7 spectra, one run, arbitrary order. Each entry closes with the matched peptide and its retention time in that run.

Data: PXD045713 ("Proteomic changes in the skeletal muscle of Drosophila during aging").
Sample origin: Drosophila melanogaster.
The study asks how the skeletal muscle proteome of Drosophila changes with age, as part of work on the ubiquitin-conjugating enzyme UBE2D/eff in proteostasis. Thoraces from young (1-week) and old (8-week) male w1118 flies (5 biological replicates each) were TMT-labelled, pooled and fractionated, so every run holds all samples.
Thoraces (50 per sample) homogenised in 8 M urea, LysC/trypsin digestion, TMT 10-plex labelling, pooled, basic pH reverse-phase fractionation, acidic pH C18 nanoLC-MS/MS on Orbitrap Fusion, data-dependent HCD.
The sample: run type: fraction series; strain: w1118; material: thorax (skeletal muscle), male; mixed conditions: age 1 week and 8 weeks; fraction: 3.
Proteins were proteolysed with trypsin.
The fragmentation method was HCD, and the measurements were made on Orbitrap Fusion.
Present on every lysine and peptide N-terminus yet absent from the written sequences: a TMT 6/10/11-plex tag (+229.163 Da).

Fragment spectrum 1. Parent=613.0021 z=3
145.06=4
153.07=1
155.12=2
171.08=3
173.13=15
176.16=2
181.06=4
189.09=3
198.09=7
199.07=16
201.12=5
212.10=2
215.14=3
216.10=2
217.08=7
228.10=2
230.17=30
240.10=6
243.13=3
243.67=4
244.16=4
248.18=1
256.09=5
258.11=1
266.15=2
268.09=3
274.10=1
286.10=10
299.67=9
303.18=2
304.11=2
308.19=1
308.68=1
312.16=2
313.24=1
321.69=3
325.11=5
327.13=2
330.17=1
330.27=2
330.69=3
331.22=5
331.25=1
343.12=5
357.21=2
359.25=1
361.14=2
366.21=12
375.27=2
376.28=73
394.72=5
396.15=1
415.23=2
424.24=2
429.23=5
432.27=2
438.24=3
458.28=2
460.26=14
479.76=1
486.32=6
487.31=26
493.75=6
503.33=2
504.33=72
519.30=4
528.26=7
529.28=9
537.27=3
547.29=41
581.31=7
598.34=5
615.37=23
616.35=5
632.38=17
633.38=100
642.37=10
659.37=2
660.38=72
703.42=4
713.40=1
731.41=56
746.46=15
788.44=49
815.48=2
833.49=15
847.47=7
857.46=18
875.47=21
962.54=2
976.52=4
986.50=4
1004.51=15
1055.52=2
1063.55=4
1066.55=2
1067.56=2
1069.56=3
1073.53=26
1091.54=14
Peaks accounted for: 145.06 is int. GS, 173.13 is int. SL-28, 189.09 is int. ES-28, 198.09 is int. AGS-18, 199.07 is int. ES-18, 201.12 is int. SL, 215.14 is int. IE-28, 216.10 is int. AGS, 217.08 is int. ES, 230.17 is whole tag, 240.10 is int. EQ-18, 243.13 is int. IE, 244.16 is y2-17^2, 256.09 is int. GSE-18, 258.11 is int. EQ, 274.10 is int. GSE, 286.10 is int. SES-18, 304.11 is int. SES, 308.19 is y3-18^2, 308.68 is y3-17^2, 312.16 is int. ESL-18, 330.17 is int. ESL, 331.22 is b1, 359.25 is y1-17, 361.14 is int. GSES, 376.28 is y1, 432.27 is a2, 460.26 is b2, 486.32 is y2-18, 487.31 is y2-17, 504.33 is y2, 519.30 is a3, 529.28 is b3-18, 547.29 is b3, 615.37 is y3-18, 616.35 is y3-17, 632.38 is a4, 633.38 is y3, 642.37 is b4-18, 660.38 is b4, 703.42 is a5, 713.40 is b5-18, 731.41 is b5, 746.46 is y4, 788.44 is b6, 815.48 is y5-18, 833.49 is y5, 847.47 is a7, 857.46 is b7-18, 875.47 is b7, 962.54 is y6, 976.52 is a8, 986.50 is b8-18, 1004.51 is b8, 1063.55 is a9, 1073.53 is b9-18, 1091.54 is b9
Top hit: TESLAGSESIEQK (confidence 0.99)
RT (min): 44.5

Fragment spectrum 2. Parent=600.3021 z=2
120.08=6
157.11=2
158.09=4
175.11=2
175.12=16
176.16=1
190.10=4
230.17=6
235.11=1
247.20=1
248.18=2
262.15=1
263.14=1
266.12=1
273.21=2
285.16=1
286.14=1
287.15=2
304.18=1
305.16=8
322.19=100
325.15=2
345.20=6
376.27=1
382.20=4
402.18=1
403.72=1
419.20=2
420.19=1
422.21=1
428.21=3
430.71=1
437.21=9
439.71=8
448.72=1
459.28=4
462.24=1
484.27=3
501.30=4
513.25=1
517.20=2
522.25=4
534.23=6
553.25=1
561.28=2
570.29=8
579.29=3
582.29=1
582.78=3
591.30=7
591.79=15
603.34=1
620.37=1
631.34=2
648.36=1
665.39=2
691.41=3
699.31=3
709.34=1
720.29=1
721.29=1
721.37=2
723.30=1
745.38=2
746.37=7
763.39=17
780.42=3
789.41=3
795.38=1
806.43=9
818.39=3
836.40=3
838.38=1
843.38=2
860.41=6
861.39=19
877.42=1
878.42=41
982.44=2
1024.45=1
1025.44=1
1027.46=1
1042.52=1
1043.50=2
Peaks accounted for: 120.08 is immonium F, 157.11 is y1-18, 158.09 is y1-17, 175.12 is y1, 230.17 is whole tag, 304.18 is y2-18, 305.16 is y2-17, 322.19 is y2, 345.20 is b1, 382.20 is b4^2, 419.20 is y3-18, 420.19 is y3-17, 428.21 is y6^2, 430.71 is b5-18^2, 437.21 is y3, 439.71 is b5^2, 484.27 is b2-17, 501.30 is b2, 513.25 is b6^2, 534.23 is y4-18, 591.30 is parent-18^2, 591.79 is parent-17^2, 620.37 is a3, 631.34 is b3-17, 648.36 is b3, 699.31 is y5, 745.38 is b4-18, 746.37 is b4-17, 763.39 is b4, 838.38 is y6-17, 860.41 is b5-18, 861.39 is b5-17, 878.42 is b5
Top hit: DRFDDFR (confidence 0.99)
RT (min): 34.0

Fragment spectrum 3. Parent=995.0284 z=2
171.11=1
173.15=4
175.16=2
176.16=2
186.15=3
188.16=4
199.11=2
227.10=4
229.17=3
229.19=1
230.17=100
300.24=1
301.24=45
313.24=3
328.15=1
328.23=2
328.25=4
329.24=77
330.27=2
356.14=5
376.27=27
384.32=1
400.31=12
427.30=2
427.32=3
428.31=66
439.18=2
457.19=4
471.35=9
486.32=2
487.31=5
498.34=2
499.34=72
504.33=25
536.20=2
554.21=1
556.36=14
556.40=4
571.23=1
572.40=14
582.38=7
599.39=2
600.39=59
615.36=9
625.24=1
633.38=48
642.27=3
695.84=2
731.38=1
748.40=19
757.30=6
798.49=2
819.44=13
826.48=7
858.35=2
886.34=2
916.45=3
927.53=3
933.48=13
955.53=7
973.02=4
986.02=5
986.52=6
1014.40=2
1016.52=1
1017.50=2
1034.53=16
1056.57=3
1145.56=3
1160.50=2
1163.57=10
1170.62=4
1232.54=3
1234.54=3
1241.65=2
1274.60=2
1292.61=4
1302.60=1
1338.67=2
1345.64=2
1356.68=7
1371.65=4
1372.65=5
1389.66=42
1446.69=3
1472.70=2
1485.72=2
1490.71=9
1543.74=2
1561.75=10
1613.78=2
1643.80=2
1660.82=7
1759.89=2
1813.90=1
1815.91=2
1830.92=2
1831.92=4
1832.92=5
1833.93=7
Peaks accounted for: 171.11 is int. VA, 199.11 is int. TP, 227.10 is int. PE, 230.17 is whole tag, 301.24 is a1, 328.15 is int. TPE, 329.24 is b1, 356.14 is int. PEE, 376.27 is y1, 400.31 is a2, 428.31 is b2, 457.19 is int. TPEE, 471.35 is a3, 486.32 is y2-18, 487.31 is y2-17, 499.34 is b3, 504.33 is y2, 571.23 is int. PEETN, 572.40 is a4, 582.38 is b4-18, 600.39 is b4, 615.36 is y3-18, 633.38 is y3, 642.27 is int. PEETNA, 731.38 is y4-17, 748.40 is y4, 798.49 is a6, 819.44 is y5, 826.48 is b6, 916.45 is y6-17, 927.53 is a7, 933.48 is y6, 955.53 is b7, 986.02 is parent-18^2, 986.52 is parent-17^2, 1016.52 is y7-18, 1017.50 is y7-17, 1034.53 is y7, 1056.57 is b8, 1145.56 is y8-18, 1163.57 is y8, 1170.62 is b9, 1241.65 is b10, 1274.60 is y9-18, 1292.61 is y9, 1338.67 is b11-18, 1356.68 is b11, 1371.65 is y10-18, 1372.65 is y10-17, 1389.66 is y10, 1472.70 is y11-18, 1485.72 is b12, 1490.71 is y11, 1543.74 is y12-18, 1561.75 is y12, 1613.78 is b13, 1643.80 is y13-17, 1660.82 is y13
Top hit: VVATPEETNADEQK (confidence 0.99)
RT (min): 40.2

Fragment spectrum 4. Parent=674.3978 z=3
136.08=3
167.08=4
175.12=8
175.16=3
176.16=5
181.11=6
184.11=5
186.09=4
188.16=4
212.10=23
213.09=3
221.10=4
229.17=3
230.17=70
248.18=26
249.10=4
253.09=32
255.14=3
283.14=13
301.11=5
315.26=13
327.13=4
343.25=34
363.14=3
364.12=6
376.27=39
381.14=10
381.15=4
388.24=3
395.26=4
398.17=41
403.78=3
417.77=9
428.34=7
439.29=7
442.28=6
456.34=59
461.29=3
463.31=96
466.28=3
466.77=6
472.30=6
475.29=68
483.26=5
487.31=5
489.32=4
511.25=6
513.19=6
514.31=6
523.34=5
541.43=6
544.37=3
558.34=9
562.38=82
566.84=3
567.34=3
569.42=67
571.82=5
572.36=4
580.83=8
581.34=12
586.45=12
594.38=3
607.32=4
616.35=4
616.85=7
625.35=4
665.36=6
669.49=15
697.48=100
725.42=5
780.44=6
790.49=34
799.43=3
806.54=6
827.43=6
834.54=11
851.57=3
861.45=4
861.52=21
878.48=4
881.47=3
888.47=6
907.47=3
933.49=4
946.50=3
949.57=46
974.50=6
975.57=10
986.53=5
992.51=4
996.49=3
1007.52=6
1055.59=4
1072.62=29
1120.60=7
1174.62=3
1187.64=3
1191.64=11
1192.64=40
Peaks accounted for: 184.11 is int. PN-28, 186.09 is int. NA, 212.10 is int. PN, 213.09 is int. DP, 230.17 is whole tag, 253.09 is int. HD, 283.14 is int. PNA, 301.11 is int. NAD, 315.26 is a1, 327.13 is int. DPN, 343.25 is b1, 376.27 is y1, 381.15 is int. QHD, 398.17 is int. DPNA, 417.77 is b5^2, 428.34 is a2, 456.34 is b2, 463.31 is y2, 466.28 is b6-18^2, 466.77 is b6-17^2, 475.29 is b6^2, 511.25 is int. PNADI, 541.43 is a3, 544.37 is y3-18, 562.38 is y3, 569.42 is b3, 571.82 is b8-18^2, 580.83 is b8^2, 581.34 is b8^2 M+1, 616.35 is b9^2, 665.36 is b10-17^2, 669.49 is a4, 697.48 is b4, 790.49 is y5, 806.54 is a5, 834.54 is b5, 861.52 is y6, 949.57 is b6, 975.57 is y7, 1055.59 is y8-17, 1072.62 is y8, 1187.64 is y9
Top hit: LLLQHDPNADIVSK (confidence 0.99)
RT (min): 73.8

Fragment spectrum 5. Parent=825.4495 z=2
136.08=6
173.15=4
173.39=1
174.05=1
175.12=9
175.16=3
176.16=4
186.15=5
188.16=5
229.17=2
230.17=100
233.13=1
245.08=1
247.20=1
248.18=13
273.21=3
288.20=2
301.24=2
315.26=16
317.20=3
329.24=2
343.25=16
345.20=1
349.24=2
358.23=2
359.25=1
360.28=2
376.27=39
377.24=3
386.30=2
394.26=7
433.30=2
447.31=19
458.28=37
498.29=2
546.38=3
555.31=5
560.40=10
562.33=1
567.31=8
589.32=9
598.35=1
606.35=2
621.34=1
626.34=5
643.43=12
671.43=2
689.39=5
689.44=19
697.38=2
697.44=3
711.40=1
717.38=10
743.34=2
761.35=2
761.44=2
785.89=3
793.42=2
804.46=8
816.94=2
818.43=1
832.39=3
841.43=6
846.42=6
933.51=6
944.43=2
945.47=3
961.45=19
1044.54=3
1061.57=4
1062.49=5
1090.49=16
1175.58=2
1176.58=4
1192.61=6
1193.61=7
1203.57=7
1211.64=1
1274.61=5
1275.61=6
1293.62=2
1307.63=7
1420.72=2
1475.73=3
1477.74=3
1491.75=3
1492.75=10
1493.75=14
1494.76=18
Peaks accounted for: 230.17 is whole tag, 245.08 is int. ED, 315.26 is a1, 343.25 is b1, 359.25 is y1-17, 376.27 is y1, 447.31 is y2, 458.28 is b2, 560.40 is y3, 589.32 is b3, 671.43 is y4-18, 689.39 is a4, 689.44 is y4, 717.38 is b4, 804.46 is y5, 818.43 is a5, 846.42 is b5, 933.51 is y6, 944.43 is b6-17, 961.45 is b6, 1044.54 is y7-17, 1061.57 is y7, 1062.49 is a7, 1090.49 is b7, 1175.58 is y8-17, 1192.61 is y8, 1193.61 is y8 M+1, 1203.57 is b8, 1274.61 is b9, 1275.61 is b9 M+1, 1307.63 is y9
Top hit: IDMQEDELAK (confidence 0.90)
RT (min): 64.2

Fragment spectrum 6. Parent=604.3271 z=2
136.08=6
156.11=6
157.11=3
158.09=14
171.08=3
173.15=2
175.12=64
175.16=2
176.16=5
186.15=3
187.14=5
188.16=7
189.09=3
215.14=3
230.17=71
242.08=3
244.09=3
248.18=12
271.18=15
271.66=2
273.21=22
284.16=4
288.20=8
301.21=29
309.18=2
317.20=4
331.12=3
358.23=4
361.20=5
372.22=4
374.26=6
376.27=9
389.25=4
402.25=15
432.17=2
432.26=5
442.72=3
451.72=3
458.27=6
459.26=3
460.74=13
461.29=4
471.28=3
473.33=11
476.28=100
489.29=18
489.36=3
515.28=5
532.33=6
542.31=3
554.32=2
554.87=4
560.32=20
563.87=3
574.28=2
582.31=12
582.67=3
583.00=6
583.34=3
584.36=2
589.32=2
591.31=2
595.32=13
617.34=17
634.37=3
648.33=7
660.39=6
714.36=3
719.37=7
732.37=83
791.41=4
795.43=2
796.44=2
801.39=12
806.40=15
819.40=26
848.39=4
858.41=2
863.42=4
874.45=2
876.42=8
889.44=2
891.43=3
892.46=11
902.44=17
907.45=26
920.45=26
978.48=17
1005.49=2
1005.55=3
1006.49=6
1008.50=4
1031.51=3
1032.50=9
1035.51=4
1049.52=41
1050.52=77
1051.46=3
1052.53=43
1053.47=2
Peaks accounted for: 157.11 is y1-18, 158.09 is y1-17, 171.08 is int. TS-18, 175.12 is y1, 187.14 is int. TL-28, 189.09 is int. TS, 215.14 is int. TL, 230.17 is whole tag, 244.09 is int. AGD, 271.18 is y2-17, 273.21 is a1, 288.20 is y2, 301.21 is b1, 331.12 is int. SAGD, 372.22 is y3-17, 374.26 is a2, 389.25 is y3, 402.25 is b2, 458.27 is y4-18, 459.26 is y4-17, 461.29 is a3, 471.28 is b3-18, 476.28 is y4, 489.29 is b3, 532.33 is a4, 542.31 is b4-18, 560.32 is b4, 574.28 is y5-17, 591.31 is y5, 595.32 is parent-18^2, 617.34 is b5, 648.33 is y6, 714.36 is b6-18, 719.37 is y7, 732.37 is b6, 791.41 is a7, 801.39 is b7-18, 806.40 is y8, 819.40 is b7, 889.44 is y9-18, 892.46 is a8, 902.44 is b8-18, 907.45 is y9, 920.45 is b8
Top hit: ATSAGDSTLR (confidence 0.99)
RT (min): 28.6

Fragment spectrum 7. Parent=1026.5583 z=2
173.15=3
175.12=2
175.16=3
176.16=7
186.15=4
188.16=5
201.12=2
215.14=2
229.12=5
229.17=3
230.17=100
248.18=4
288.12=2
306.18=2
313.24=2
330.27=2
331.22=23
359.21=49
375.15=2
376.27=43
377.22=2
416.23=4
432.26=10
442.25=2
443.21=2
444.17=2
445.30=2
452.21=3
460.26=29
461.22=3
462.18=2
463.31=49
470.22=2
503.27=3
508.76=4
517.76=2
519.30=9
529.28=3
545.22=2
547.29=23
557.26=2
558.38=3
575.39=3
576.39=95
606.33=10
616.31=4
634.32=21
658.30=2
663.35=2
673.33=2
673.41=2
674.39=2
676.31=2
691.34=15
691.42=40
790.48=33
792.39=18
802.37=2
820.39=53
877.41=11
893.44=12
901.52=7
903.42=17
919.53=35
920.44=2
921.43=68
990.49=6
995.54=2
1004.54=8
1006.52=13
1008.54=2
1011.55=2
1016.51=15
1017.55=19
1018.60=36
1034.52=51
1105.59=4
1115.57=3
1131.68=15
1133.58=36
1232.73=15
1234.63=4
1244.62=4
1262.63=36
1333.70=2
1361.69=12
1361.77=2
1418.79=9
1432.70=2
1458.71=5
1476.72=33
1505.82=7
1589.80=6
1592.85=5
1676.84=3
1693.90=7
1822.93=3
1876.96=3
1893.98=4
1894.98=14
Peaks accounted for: 201.12 is int. LS, 215.14 is int. TI, 229.12 is int. VE, 230.17 is whole tag, 288.12 is int. GET, 331.22 is a1, 359.21 is b1, 375.15 is int. SGET, 376.27 is y1, 432.26 is a2, 442.25 is b2-18, 443.21 is int. VEVD, 445.30 is y2-18, 460.26 is b2, 463.31 is y2, 519.30 is a3, 529.28 is b3-18, 547.29 is b3, 558.38 is y3-18, 576.39 is y3, 606.33 is a4, 616.31 is b4-18, 634.32 is b4, 663.35 is a5, 673.33 is b5-18, 673.41 is y4-18, 674.39 is y4-17, 691.34 is b5, 691.42 is y4, 790.48 is y5, 792.39 is a6, 802.37 is b6-18, 820.39 is b6, 893.44 is a7, 901.52 is y6-18, 903.42 is b7-18, 919.53 is y6, 921.43 is b7, 1006.52 is a8, 1016.51 is b8-18, 1017.55 is parent-18^2, 1018.60 is y7, 1034.52 is b8, 1105.59 is a9, 1115.57 is b9-18, 1131.68 is y8, 1133.58 is b9, 1232.73 is y9, 1234.63 is a10, 1244.62 is b10-18, 1262.63 is b10, 1333.70 is a11, 1361.69 is b11, 1361.77 is y10, 1418.79 is y11, 1458.71 is b12-18, 1476.72 is b12, 1505.82 is y12, 1589.80 is b13, 1592.85 is y13, 1676.84 is b14, 1693.90 is y14
Top hit: ETSSGETIVEVDLSK (confidence 0.99)
RT (min): 75.9